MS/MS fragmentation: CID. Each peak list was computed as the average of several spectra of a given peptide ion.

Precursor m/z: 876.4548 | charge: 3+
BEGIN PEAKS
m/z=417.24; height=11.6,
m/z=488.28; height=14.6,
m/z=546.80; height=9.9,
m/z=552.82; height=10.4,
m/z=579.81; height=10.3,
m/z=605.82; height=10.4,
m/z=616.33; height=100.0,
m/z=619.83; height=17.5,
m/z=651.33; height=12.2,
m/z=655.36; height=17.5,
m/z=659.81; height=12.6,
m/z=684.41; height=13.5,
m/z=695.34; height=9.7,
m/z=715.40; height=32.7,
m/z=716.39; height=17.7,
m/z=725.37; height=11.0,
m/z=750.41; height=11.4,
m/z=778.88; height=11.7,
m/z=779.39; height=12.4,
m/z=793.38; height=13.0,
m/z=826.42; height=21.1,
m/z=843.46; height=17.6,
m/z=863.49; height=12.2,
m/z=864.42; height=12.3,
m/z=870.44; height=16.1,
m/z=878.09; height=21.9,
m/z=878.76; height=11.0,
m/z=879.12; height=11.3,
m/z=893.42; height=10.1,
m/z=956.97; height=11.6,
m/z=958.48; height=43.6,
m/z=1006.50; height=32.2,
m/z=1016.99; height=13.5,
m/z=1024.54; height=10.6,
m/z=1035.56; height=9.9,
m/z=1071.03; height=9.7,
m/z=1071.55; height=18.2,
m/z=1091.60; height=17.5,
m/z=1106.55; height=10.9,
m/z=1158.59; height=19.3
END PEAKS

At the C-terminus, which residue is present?
Arginine (R)

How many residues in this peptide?
It has 24 residues.

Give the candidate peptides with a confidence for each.
LTDHALVLDLFAC(cam)SLDQVGAAELR [confident, 99%]

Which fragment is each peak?
y3+ = 417.24, y4+ = 488.28, y6+ = 616.33, y7+ = 715.40, y8+ = 843.46, y9+ = 958.48, y10+ = 1071.55, y11+ = 1158.59, y11++ = 579.81, y12++ = 659.81, y13++ = 695.34, b6+ = 651.33, b7+ = 750.41, b8+ = 863.49, b10+ = 1091.60, b11++ = 619.83, b12++ = 655.36, b14++ = 778.88, b17++ = 956.97, b18++ = 1006.50, y8-NH3+ = 826.42, precursor-H2O+++ = 870.44, y7+ isotope = 716.39, b14++ isotope = 779.39

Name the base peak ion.
Peak at m/z 616.33, assigned y6+: the last 6 residues (GAAELR), charge 1+.

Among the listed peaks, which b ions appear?
b6, b7, b8, b10, b11, b12, b14, b17 and b18.

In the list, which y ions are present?
y3, y4, y6, y7, y8, y9, y10, y11, y12 and y13.

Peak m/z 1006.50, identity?
m/z 1006.50: b18++, the first 18 residues (LTDHALVLDLFACSLDQV), charge 2+.